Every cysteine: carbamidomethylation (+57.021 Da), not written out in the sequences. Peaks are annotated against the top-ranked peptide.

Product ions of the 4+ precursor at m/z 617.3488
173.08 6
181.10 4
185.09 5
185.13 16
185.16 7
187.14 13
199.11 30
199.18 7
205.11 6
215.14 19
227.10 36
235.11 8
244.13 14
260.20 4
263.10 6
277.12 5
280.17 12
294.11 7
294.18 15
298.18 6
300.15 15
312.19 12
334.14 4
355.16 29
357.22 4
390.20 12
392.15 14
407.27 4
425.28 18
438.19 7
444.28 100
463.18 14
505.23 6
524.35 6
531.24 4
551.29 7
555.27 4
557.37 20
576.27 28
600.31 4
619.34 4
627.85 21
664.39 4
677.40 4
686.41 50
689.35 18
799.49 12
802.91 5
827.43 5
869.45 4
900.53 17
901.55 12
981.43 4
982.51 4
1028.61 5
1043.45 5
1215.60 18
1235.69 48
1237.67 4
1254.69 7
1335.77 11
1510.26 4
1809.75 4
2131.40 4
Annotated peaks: int. PT-H2O (181.10), int. PS (185.09), b2 (185.13), int. TI-CO (187.14), int. PT (199.11), int. TI (215.14), int. PE (227.10), int. DF-CO (235.11), y2 (260.20), int. DF (263.10), int. FE (277.12), int. IPS-H2O (280.17), int. LPT-H2O (294.18), int. IPS (298.18), b3 (300.15), int. LPT (312.19), int. ADF (334.14), int. PEQ (355.16), int. FEL (390.20), int. DFE (392.15), int. LPTI (425.28), y4 (444.28), int. ADFE (463.18), int. DFEL (505.23), int. PTIIV (524.35), y5 (557.37), b5 (576.27), y11-NH3++ (619.34), y11++ (627.85), y6 (686.41), b6 (689.35), y7 (799.49), b8-H2O (869.45), y8 (900.53), b9-H2O (982.51), y9 (1028.61), y11-NH3 (1237.67), y11 (1254.69)
Candidates, best first:
  IADFELPTIIVPEQTIEIPSIK (0.99)
PTMs: none; Monoisotopic mass: 2465.3669 Da; Error: -0.3 ppm; Share of listed intensity explained: 74%; Bonds covered: 12 of 21; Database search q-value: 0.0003; Source protein: Apolipoprotein B-100 (APOB, P04114); Organism: Homo sapiens; Order taken from the database: I1-A2, F4-E5, P7-V11, P12-E13, P19-S20, I21-K22

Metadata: Taxonomy: Homo sapiens. CSF 50 ul, RapigestSF denaturation, DTT reduction, IAM alkylation, overnight trypsin digestion, desalting; nanoLC (EASY-nLC 1000) Q Exactive Plus, 120 min gradient, DDA HCD. Experimental condition: material: cerebrospinal fluid. Proteins were cut into peptides with trypsin. Multiply charged fragments may be listed at their singly charged m/z, since the data were charge-deconvoluted.